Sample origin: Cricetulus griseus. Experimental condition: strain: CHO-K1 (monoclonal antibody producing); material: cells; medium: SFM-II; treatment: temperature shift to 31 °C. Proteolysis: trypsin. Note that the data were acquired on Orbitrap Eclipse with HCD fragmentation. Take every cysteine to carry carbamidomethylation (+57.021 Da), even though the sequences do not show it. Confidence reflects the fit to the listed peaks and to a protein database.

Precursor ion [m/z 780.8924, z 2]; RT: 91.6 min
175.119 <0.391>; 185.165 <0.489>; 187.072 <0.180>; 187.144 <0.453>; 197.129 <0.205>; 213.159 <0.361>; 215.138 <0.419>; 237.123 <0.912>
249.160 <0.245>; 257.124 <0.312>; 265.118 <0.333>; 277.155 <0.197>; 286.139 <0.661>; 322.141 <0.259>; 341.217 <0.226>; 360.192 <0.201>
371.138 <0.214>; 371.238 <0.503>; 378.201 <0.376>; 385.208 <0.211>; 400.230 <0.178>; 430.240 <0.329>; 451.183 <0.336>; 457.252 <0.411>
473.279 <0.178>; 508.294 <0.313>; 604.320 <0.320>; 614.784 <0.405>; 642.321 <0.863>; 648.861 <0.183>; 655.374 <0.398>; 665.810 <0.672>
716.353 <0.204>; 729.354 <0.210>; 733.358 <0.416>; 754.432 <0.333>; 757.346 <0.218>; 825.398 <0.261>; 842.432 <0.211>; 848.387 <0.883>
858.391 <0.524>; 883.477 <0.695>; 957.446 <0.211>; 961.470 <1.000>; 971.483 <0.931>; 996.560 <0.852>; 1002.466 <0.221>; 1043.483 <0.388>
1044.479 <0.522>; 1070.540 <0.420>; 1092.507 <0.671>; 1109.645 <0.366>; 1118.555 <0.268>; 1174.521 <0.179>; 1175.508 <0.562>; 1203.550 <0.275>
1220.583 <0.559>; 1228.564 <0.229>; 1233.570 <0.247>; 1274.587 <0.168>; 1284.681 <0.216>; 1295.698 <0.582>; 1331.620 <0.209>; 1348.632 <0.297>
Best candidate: LVQQMLDEFGPQR
Confidence: 99%
Other possibilities: none
Chemical formula: C68H109N19O21S
Explained intensity: 29%
Protein match: Uroporphyrinogen decarboxylase (Urod, G3GYQ9)
Protein positions: 320-332
Protein's organism: Cricetulus griseus
Measured neutral mass: 1559.770 Da
Interpreted peaks: 175.119: y1, 400.230: y3, 457.252: y4, 604.320: y5, 733.358: y6, 848.387: y7, 961.470: y8, 1092.507: y9, 1220.583: y10, 1348.632: y11, 213.159: b2, 341.217: b3, 1203.550: y10-NH3, 1331.620: y11-NH3, 665.810: y11-H2O++, 185.165: a2
Probably co-isolated: TYGEILEVFHPVR/2 at m/z 780.41, with 265.118: b2, 322.141: b3, 371.238: y3, 451.183: b4, 508.294: y4, 754.432: y6, 883.477: y7, 996.560: y8, 1109.645: y9